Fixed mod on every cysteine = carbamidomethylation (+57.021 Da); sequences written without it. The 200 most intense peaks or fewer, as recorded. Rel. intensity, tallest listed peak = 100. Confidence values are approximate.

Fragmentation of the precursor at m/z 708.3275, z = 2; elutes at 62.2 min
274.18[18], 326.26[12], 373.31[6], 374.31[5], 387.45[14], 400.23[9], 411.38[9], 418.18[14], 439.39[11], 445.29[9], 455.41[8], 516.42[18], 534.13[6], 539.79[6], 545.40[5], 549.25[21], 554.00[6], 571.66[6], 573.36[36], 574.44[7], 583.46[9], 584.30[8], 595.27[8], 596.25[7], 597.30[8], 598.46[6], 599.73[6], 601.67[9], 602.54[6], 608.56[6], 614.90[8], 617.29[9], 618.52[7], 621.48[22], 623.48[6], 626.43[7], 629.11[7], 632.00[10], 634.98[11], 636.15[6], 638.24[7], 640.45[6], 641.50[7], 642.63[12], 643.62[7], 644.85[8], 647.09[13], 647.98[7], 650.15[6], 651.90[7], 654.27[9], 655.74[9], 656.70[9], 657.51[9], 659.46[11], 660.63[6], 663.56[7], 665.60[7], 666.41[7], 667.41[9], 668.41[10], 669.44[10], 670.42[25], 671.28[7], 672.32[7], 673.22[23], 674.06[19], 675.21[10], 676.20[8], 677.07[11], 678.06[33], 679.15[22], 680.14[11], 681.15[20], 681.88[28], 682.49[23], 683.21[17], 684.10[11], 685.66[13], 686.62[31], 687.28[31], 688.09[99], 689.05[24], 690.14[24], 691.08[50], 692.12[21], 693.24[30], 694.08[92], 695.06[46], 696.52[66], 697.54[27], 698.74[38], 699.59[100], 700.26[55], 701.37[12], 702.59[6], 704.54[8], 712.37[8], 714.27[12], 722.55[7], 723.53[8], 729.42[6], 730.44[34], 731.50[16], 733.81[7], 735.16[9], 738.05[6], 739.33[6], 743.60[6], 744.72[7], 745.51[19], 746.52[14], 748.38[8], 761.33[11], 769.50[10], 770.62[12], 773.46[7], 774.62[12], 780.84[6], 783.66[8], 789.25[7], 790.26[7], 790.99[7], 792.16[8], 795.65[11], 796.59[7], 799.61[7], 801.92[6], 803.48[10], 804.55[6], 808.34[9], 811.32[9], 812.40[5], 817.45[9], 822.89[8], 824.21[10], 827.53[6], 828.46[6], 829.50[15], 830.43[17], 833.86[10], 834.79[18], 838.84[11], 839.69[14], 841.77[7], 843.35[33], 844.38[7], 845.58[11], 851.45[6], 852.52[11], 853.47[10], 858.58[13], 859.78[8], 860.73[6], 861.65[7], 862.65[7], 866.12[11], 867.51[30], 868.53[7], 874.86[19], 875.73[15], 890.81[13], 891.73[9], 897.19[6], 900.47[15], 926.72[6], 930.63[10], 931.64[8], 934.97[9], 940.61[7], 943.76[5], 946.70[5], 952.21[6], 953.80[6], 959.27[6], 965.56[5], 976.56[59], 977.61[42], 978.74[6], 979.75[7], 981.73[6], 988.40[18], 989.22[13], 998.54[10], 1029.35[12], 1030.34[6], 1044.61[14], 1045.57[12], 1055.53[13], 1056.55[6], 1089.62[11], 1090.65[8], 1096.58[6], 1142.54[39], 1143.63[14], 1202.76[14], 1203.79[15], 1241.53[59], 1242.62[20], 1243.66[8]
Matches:
1) [Carbamyl]-MVSGMYMGELVR, 0.80
Measured neutral mass: 1414.640 Da
Matched peaks: 516.42 = y4, 573.36 = y5 +G, 867.51 = y7 +YM, 998.54 = y8 +M, 1055.53 = y9 +G, 1142.54 = y10 +S, 418.18 = b4, 549.25 = b5 +M, 712.37 = b6 +Y, 843.35 = b7 +M, 1029.35 = b9 +GE, 400.23 = b4-18, 274.18 = b2 or y2, 1241.53 = y11 or b11, 699.59 = parent-18^2, 574.44 = y5+i, 844.38 = b7+i, 868.53 = y7+i, 1030.34 = b9+i, 1056.55 = y9+i, 1143.63 = y10+i

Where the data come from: The sample originates from Mus musculus. The protease here was trypsin. Spectra were recorded on Orbitrap Fusion ETD using CID fragmentation. Fragment m/z values are accurate only to about 0.5.